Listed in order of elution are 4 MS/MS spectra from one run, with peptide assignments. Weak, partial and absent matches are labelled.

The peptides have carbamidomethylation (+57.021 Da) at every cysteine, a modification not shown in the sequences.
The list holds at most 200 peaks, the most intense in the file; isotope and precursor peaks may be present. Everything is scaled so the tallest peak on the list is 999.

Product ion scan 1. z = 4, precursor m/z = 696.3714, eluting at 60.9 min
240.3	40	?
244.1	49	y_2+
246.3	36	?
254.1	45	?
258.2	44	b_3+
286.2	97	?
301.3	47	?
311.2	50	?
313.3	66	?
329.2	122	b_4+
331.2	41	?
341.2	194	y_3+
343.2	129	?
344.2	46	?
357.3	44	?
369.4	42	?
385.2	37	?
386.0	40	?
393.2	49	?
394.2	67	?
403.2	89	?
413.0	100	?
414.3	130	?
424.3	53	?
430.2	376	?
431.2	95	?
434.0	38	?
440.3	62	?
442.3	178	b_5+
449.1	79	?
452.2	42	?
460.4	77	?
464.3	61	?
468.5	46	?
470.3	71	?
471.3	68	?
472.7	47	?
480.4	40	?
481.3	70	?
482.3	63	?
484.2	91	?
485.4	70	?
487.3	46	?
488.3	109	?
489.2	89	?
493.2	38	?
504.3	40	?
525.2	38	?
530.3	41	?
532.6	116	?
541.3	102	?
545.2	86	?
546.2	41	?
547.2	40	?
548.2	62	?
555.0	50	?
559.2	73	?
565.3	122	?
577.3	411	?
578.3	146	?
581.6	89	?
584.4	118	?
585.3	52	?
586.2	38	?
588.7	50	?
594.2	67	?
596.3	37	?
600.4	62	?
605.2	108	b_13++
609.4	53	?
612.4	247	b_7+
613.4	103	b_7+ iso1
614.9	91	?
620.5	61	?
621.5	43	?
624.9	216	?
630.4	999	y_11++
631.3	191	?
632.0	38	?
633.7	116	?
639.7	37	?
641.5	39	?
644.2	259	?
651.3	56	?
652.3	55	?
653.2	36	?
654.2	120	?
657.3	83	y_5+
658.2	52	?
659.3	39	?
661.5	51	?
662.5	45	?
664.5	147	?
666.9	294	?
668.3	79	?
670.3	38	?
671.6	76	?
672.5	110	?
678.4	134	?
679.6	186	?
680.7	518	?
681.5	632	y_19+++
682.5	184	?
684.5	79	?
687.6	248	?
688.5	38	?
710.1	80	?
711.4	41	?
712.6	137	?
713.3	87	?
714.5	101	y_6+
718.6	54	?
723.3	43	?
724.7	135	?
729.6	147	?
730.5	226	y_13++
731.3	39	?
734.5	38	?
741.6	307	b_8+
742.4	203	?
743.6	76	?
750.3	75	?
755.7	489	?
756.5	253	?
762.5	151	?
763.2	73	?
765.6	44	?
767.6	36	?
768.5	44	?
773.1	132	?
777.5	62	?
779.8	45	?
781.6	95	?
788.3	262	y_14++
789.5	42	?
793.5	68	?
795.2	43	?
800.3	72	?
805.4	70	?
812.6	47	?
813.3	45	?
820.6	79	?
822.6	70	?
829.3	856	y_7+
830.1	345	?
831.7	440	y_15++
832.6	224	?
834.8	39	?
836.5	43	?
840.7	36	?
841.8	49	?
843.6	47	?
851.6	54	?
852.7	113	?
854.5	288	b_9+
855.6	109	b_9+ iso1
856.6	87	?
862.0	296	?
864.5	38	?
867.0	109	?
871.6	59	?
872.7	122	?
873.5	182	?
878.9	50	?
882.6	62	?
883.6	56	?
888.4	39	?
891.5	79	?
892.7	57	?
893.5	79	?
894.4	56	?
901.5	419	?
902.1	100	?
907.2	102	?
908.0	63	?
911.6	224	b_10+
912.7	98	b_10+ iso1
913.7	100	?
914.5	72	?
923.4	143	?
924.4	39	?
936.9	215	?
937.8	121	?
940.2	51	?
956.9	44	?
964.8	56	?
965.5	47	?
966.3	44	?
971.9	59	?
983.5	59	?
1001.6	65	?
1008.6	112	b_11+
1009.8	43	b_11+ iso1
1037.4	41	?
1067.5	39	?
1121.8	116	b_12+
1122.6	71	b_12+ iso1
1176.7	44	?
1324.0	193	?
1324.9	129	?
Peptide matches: {"SLGAIGLEIGPISDVTPVPHN(deam)GCRPPK": "95%"}
Cleavages seen: 17 of 26; Order not shown by the fragments: S1-G3, G6-L7, V15-T16, P17-H20, C23-R24, P26-K27

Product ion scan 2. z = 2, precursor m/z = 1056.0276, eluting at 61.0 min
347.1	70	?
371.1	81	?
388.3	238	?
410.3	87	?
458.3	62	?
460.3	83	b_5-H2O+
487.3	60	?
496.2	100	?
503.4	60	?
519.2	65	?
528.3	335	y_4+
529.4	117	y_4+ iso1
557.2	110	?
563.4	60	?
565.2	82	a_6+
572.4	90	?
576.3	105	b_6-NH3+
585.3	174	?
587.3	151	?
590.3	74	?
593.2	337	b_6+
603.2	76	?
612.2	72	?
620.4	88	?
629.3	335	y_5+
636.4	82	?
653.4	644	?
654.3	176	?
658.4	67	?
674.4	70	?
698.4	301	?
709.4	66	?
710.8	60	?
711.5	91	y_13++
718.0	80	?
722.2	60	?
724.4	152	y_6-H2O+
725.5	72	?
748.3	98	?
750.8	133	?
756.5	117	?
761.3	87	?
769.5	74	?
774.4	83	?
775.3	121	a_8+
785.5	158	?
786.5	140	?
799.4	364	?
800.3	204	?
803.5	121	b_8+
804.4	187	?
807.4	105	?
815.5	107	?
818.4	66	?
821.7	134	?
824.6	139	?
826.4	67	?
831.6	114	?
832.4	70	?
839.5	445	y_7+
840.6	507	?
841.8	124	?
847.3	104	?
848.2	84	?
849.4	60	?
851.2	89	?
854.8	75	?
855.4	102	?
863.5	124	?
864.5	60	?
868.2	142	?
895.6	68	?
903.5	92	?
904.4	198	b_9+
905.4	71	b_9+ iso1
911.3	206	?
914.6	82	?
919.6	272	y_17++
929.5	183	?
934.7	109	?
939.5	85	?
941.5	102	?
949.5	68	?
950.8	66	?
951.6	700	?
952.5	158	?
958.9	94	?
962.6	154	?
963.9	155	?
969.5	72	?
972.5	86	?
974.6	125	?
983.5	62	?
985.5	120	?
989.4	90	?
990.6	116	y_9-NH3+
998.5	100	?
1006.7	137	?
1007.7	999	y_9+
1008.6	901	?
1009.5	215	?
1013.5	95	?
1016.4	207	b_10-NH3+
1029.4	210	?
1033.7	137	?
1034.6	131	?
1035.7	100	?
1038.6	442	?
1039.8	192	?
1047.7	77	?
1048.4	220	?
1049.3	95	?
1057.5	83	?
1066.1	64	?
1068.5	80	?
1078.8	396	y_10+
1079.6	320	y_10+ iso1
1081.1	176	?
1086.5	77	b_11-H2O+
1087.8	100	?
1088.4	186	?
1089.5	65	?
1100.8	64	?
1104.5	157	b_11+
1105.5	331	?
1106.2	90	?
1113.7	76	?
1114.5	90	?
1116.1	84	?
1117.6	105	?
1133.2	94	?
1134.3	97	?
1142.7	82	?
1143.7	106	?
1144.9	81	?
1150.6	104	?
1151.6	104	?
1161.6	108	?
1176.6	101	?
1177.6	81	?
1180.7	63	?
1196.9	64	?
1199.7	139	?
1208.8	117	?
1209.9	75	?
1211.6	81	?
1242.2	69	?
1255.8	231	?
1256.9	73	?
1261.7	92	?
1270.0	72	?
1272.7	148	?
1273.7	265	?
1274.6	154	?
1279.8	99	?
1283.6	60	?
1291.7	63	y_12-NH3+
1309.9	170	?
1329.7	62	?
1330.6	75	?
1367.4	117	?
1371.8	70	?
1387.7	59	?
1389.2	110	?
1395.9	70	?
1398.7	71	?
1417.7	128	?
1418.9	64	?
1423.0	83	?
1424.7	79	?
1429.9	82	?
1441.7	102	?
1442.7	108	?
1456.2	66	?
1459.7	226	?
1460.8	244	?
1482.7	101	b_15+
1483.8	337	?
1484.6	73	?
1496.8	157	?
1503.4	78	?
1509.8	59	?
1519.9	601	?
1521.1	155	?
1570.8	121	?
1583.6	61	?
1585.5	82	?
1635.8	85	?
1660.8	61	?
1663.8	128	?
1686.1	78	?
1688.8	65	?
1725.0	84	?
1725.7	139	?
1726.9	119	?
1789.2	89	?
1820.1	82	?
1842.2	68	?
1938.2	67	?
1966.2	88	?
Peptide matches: {"TGN(deam)GFDPLTEAPAPITPQQR": "80%"}

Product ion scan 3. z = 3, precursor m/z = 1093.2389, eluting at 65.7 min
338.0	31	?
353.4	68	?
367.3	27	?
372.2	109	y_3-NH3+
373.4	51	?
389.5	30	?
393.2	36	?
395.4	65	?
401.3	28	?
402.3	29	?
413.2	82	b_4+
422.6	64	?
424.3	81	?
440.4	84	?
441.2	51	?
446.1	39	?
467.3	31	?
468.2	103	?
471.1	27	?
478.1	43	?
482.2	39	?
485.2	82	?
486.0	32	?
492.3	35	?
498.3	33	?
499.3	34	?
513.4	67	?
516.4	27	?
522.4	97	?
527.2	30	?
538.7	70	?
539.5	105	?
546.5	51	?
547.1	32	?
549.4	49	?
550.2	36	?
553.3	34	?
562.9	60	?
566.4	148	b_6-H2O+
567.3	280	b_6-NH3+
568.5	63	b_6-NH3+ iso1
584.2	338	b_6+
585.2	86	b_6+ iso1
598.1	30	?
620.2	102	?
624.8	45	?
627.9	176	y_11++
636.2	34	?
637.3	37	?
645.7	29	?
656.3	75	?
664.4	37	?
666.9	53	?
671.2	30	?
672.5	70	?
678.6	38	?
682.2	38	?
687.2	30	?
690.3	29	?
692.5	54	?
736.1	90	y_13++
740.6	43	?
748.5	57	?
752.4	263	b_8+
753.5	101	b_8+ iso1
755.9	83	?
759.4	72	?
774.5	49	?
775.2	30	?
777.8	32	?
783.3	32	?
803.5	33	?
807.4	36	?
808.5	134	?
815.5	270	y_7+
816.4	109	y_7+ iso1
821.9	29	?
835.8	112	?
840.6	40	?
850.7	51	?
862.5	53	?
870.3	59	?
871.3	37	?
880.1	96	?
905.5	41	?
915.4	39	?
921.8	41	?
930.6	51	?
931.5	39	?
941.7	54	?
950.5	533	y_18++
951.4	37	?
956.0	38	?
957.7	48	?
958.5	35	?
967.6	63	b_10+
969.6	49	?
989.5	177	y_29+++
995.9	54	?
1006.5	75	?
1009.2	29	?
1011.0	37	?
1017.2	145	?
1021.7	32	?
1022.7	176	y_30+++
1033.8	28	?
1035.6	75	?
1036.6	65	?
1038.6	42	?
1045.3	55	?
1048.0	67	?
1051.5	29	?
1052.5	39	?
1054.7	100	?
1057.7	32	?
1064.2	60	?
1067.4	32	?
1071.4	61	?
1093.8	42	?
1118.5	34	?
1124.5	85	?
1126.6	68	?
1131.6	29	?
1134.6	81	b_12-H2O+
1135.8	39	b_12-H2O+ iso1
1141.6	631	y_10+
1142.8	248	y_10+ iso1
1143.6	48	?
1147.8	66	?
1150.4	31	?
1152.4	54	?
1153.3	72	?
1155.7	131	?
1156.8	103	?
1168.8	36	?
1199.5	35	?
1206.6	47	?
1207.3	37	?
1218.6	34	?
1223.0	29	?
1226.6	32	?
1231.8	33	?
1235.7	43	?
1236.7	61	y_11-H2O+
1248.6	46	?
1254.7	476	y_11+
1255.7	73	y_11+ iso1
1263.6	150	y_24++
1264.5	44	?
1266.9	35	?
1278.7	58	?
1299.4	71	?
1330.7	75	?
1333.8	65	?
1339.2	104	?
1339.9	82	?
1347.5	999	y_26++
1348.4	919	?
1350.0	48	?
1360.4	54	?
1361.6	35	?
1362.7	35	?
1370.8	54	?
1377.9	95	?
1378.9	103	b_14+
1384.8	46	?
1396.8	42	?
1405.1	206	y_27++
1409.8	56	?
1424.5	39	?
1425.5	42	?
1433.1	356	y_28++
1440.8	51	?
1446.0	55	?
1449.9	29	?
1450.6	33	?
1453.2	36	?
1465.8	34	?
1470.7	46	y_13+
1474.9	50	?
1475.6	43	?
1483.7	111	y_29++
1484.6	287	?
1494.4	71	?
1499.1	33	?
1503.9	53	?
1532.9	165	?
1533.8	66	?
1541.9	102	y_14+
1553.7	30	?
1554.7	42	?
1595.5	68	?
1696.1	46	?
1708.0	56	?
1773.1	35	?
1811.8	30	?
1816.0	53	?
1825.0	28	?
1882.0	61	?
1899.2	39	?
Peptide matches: {"VLVTGNPANTNALIAATN(deam)ATDIPNDHFAALTR": "65%", "VLVTGNPANTNALIAATNATDIPNDHFAALTR with an M+1 precursor": "10%", "VLVTGNPAN(deam)TNALIAATNATDIPNDHFAALTR": "10%", "VLVTGNPANTN(deam)ALIAATNATDIPNDHFAALTR": "5%"}

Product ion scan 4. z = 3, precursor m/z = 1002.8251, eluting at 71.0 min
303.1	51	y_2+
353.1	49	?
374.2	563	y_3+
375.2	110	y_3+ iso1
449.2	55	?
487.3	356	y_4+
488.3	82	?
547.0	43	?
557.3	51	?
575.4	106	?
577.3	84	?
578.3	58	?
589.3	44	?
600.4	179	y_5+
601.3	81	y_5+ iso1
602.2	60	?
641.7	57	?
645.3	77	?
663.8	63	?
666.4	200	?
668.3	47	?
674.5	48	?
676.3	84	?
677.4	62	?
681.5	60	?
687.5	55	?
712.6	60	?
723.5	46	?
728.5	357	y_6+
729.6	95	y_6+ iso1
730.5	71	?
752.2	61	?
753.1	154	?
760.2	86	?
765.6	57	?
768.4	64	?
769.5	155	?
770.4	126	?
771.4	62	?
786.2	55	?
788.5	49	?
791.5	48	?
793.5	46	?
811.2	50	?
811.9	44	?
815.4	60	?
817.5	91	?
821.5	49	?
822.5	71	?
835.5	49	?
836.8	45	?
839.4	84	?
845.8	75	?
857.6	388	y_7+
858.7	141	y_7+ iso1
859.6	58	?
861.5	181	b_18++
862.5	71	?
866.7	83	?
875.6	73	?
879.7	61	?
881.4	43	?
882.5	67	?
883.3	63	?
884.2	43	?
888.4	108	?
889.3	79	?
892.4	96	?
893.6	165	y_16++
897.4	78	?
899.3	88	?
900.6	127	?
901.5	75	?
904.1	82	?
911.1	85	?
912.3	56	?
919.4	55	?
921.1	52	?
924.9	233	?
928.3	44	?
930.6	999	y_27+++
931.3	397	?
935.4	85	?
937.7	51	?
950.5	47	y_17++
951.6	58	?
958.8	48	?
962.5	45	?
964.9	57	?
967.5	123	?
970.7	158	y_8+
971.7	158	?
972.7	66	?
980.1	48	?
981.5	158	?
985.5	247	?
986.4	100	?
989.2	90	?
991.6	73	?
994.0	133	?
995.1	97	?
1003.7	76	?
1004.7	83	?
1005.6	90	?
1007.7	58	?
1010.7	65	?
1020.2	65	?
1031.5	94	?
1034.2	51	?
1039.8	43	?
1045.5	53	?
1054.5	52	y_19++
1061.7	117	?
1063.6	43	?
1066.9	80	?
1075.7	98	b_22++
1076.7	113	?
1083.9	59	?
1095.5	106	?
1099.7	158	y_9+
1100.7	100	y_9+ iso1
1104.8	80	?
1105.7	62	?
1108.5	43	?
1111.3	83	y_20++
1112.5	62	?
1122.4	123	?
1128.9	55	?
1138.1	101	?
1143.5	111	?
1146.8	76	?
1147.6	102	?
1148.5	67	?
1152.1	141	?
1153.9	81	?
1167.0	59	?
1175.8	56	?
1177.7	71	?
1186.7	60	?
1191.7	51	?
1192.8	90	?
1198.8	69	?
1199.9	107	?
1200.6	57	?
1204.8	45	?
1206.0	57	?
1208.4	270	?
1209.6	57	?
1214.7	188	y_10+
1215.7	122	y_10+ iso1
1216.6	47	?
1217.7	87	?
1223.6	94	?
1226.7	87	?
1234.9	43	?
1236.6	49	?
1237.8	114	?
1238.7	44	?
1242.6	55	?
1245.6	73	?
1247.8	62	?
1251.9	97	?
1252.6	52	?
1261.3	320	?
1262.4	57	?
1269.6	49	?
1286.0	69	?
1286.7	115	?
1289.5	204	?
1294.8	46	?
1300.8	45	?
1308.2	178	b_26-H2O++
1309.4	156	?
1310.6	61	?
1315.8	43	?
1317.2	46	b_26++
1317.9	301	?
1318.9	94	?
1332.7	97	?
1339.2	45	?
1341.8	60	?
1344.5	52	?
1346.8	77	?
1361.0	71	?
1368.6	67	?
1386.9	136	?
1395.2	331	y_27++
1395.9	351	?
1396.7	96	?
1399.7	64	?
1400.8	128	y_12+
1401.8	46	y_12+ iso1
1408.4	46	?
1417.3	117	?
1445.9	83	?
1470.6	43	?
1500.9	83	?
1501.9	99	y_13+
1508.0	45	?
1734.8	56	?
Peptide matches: {"SMPDGGGLALAHNGNLTN(deam)ADELEQLIAQR": "65%", "SMPDGGGLALAHN(deam)GNLTNADELEQLIAQR": "20%", "SMPDGGGLALAHNGN(deam)LTNADELEQLIAQR": "5%"}

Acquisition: Sample source (organism): Cutibacterium granulosum DSM 20700. Proteolysis was carried out with trypsin. Setup: Orbitrap Fusion Lumos, CID. Fragments were measured at unit resolution, so match them within 0.5 m/z.